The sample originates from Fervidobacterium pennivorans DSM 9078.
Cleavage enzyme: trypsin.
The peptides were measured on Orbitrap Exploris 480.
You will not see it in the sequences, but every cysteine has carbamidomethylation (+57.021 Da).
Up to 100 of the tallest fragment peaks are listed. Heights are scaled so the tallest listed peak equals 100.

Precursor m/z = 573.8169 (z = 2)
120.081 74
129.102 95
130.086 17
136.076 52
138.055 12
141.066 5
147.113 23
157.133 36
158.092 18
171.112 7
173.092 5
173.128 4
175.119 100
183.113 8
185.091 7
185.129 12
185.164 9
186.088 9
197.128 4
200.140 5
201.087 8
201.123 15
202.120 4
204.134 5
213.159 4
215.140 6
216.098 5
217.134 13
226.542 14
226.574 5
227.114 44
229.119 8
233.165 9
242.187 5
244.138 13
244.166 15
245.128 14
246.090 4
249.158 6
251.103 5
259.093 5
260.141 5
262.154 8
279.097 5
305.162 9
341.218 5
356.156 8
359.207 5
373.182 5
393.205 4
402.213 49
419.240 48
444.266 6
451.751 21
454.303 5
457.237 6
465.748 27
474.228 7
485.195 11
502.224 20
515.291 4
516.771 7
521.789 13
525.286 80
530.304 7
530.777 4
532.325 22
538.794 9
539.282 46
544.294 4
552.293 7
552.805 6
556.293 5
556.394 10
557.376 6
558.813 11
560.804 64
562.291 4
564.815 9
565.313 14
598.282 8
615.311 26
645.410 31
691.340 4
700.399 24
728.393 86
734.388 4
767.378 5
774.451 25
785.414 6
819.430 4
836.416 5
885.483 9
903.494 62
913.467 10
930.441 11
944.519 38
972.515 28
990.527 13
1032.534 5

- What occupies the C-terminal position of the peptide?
  R, that is, arginine.

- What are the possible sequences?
  SREELLPFR
Match probability: 99%

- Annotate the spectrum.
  {"175.119": "y1", "419.240": "y3", "532.325": "y4", "645.410": "y5", "774.451": "y6", "903.494": "y7", "530.304": "y8++", "244.138": "b2", "373.182": "b3", "502.224": "b4", "615.311": "b5", "728.393": "b6", "972.515": "b8", "158.092": "y1-NH3", "305.162": "y2-NH3", "402.213": "y3-NH3", "885.483": "y7-H2O", "521.789": "y8-NH3++", "227.114": "b2-NH3", "356.156": "b3-NH3", "485.195": "b4-NH3", "598.282": "b5-NH3", "474.228": "a4", "700.399": "a6", "944.519": "a8", "564.815": "prec-H2O++", "217.134": "internal PF-CO", "245.128": "internal PF", "259.093": "internal EE", "120.081": "imm F"}